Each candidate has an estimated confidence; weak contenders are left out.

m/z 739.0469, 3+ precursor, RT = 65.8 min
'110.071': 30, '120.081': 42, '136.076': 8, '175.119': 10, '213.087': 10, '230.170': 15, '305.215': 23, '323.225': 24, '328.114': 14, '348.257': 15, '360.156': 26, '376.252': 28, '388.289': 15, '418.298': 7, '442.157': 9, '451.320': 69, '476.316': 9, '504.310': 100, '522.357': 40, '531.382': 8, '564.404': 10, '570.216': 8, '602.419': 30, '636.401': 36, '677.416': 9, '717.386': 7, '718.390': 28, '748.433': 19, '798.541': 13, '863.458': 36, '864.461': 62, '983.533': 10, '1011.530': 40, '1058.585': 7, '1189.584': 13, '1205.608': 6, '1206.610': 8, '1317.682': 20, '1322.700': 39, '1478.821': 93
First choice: [TMTpro]-AQPFDFPDDNQNAK[TMTpro] [0.99]
Modifications: a TMTpro tag on the N-terminus and a TMTpro tag on K14; Formula: C86[13C]14H149N21[15N]4O31; Error: -0.6 ppm; Measured neutral mass: 2214.119 Da; Stretches of unproven order: P3-F4, P7-Q11
Peak labels:
'110.071': 30 [?], '120.081': 42 [imm. F], '136.076': 8 [?], '175.119': 10 [?], '213.087': 10 [PD internal], '230.170': 15 [?], '305.215': 23 [cleaved tag], '323.225': 24 [?], '328.114': 14 [PDD internal], '348.257': 15 [a1], '360.156': 26 [PFD internal], '376.252': 28 [b1], '388.289': 15 [?], '418.298': 7 [?], '442.157': 9 [PDDN internal], '451.320': 69 [y1], '476.316': 9 [a2], '504.310': 100 [b2], '522.357': 40 [y2], '531.382': 8 [?], '564.404': 10 [?], '570.216': 8 [PDDNQ internal], '602.419': 30 [?], '636.401': 36 [y3], '677.416': 9 [?], '717.386': 7 [?], '718.390': 28 [?], '748.433': 19 [b4], '798.541': 13 [?], '863.458': 36 [b5], '864.461': 62 [?], '983.533': 10 [?], '1011.530': 40 [?], '1058.585': 7 [?], '1189.584': 13 [?], '1205.608': 6 [y8], '1206.610': 8 [y8 iso1], '1317.682': 20 [?], '1322.700': 39 [?], '1478.821': 93 [?]

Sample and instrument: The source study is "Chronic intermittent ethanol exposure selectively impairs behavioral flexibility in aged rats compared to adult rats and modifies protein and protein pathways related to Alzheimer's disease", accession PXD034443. Origin (species): Rattus norvegicus. Experimental condition: material: hippocampus; time: young adult (8 weeks old at start); tmt mix: ethanol gavage and water gavage rats; fraction: 21. Enzymatic digestion was performed using trypsin. For these measurements the instrument was Q Exactive HF.